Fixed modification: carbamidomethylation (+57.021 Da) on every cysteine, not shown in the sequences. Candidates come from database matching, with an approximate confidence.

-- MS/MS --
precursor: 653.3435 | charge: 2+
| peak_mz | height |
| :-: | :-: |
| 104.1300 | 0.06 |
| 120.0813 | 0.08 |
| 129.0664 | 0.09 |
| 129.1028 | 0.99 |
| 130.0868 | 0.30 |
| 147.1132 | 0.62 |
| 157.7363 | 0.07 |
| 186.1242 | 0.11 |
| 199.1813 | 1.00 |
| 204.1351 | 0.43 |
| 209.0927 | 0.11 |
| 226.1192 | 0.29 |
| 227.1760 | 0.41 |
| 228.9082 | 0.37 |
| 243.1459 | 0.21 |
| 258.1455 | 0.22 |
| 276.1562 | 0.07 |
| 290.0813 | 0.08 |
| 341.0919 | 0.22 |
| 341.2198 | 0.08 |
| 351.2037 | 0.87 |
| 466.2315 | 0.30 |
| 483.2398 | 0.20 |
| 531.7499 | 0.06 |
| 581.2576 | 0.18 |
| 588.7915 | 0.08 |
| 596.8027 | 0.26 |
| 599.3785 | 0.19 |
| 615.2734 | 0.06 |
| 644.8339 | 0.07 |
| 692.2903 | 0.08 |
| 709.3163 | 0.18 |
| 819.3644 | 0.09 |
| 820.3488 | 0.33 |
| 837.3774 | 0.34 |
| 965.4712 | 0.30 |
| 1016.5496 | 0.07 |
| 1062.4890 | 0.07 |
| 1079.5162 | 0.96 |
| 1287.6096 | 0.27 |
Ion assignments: {"y1 +K": 147.1132, "y2 +G": 204.1351, "y3 +F": 351.2037, "y4 +D": 466.2315, "y5 +D": 581.2576, "y6 +Q": 709.3163, "y7 +Q": 837.3774, "y8 +K": 965.4712, "y8^2+": 483.2398, "y9 +N": 1079.5162, "y10^2+ +L": 596.8027, "b2 +IL": 227.1760, "b3 +N": 341.2198, "y1-H2O": 129.1028, "y1-NH3": 130.0868, "y2-H2O": 186.1242, "y6-NH3": 692.2903, "y7-H2O": 819.3644, "y7-NH3": 820.3488, "y9-NH3": 1062.4890, "y9-NH3^2+": 531.7499, "a2": 199.1813, "parent-NH3^2+": 644.8339, "internal NK": 243.1459, "immonium F": 120.0813}
Proposed sequence: ILNKQQDDFGK (prob. 0.99)
Chemical formula: C57H92N16O19
Mass error: -0.0 ppm
Cleavages seen: 10 of 10
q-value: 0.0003
From protein: Serotransferrin (TF, Q29443)
Position in protein: 626-636
Neutral mass: 1304.672 Da
Order taken from the database: none

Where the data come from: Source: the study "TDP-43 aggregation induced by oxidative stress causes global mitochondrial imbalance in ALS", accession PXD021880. Species of origin: Mus musculus. Enzyme used for proteolysis: trypsin. What were the spectra measured on? Q Exactive HF. Note that fragments of known charge are reported as if singly charged.